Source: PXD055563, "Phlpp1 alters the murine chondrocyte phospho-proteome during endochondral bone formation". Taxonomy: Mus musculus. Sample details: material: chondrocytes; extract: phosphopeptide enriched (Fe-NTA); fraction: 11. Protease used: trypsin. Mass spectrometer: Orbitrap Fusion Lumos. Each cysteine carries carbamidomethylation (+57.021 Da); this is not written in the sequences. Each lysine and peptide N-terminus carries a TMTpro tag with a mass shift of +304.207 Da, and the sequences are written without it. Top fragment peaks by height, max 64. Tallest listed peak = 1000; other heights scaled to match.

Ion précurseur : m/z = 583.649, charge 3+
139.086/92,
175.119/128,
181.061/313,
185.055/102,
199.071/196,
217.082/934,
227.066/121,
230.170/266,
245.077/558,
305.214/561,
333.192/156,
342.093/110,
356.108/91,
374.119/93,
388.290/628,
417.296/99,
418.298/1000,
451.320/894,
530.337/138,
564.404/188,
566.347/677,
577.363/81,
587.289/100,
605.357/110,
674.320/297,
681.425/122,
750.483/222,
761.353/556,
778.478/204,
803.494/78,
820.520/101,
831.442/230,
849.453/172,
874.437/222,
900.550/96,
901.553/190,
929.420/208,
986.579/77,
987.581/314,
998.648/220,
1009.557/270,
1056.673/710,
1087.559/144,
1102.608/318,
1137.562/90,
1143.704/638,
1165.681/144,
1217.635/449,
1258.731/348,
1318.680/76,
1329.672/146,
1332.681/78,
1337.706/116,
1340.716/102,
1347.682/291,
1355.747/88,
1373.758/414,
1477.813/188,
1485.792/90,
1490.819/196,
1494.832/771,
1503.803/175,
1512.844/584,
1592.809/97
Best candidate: RS[Phospho]WDQQIK (confidence 0.90)
Modified residues: phosphorylation on S2 | Cleavages seen: 3 of 7 | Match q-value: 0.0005 | Protein match: Histone RNA hairpin-binding protein (Slbp, P97440) | Measured neutral mass: 1747.925 Da | Order not fixed by the main ion series: R1-D4
Assignments:
451.320: y1
305.214: tag ion
831.442: b4-H3PO4
929.420: b4
564.404: y2
1087.559: b6-H3PO4
530.337: b2-H3PO4
820.520: y4
803.494: y4-NH3